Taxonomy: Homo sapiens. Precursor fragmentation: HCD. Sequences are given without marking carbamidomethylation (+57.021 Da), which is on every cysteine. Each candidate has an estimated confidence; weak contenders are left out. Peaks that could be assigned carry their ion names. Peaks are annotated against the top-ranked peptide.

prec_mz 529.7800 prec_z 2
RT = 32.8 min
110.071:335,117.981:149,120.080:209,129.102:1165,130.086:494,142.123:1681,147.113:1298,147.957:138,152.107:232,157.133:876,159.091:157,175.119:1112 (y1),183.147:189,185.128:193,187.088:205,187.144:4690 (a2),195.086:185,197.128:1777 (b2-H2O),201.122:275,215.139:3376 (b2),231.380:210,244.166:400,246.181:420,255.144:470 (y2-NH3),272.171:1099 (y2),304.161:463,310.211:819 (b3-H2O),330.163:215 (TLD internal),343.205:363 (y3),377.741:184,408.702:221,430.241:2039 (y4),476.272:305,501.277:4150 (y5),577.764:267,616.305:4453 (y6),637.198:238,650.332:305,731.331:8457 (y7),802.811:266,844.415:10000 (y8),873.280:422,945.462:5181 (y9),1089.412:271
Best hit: ITLDDASAPR [strong, 90%]
PTMs: none | Calculated mass: 1057.5404 Da | Share of listed intensity explained: 80% | Protein match: Cold shock domain-containing protein E1 (CSDE1, O75534) | Position in protein: 760-769 | Organism: Homo sapiens | Neutral mass: 1057.545 Da